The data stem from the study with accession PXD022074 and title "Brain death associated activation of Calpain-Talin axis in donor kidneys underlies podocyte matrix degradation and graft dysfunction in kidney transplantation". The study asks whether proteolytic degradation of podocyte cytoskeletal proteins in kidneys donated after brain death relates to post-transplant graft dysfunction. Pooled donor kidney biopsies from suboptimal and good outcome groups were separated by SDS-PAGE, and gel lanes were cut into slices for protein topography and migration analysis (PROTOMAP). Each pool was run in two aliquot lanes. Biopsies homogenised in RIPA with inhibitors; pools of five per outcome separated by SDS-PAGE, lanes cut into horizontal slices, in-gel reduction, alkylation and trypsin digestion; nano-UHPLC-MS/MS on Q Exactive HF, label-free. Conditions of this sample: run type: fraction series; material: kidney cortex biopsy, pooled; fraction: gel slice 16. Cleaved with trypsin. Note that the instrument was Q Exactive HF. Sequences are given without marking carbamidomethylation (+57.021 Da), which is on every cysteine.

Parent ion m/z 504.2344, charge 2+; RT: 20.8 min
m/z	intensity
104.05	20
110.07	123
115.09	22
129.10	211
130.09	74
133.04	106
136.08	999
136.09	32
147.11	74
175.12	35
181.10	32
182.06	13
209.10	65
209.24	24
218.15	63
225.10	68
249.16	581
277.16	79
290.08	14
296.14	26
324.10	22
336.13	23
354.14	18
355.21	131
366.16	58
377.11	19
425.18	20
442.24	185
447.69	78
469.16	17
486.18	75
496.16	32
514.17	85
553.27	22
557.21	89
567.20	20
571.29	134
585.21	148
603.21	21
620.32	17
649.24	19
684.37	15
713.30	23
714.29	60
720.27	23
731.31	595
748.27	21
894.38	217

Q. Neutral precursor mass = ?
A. Neutral mass = 2 × (m/z − 1.00728) = 1006.454 Da.

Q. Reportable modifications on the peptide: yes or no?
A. Negative.

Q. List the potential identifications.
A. LYCESHAK, probability 0.99

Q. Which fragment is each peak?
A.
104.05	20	?
110.07	123	immonium H
115.09	22	?
129.10	211	y1-H2O
130.09	74	y1-NH3
133.04	106	immonium C(cam)
136.08	999	immonium Y
136.09	32	?
147.11	74	y1
175.12	35	?
181.10	32	?
182.06	13	?
209.10	65	internal-HA
209.24	24	?
218.15	63	y2
225.10	68	internal-SH
249.16	581	a2
277.16	79	b2
290.08	14	internal-CE
296.14	26	internal-SHA
324.10	22	internal-YC
336.13	23	internal-ESH-H2O
354.14	18	internal-ESH
355.21	131	y3
366.16	58	y6²⁺
377.11	19	internal-CES
425.18	20	internal-ESHA
442.24	185	y4
447.69	78	y7²⁺
469.16	17	?
486.18	75	?
496.16	32	?
514.17	85	internal-CESH
553.27	22	y5-H2O
557.21	89	?
567.20	20	?
571.29	134	y5
585.21	148	?
603.21	21	?
620.32	17	?
649.24	19	?
684.37	15	?
713.30	23	y6-H2O
714.29	60	y6-NH3
720.27	23	?
731.31	595	y6
748.27	21	?
894.38	217	y7

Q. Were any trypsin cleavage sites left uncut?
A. There are none.

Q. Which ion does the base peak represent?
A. The peak at m/z 136.08 is assigned to immonium Y, which represents the immonium ion of tyrosine.

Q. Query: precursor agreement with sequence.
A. The calculated m/z comes out at 504.2344, for an error of 0.0 ppm.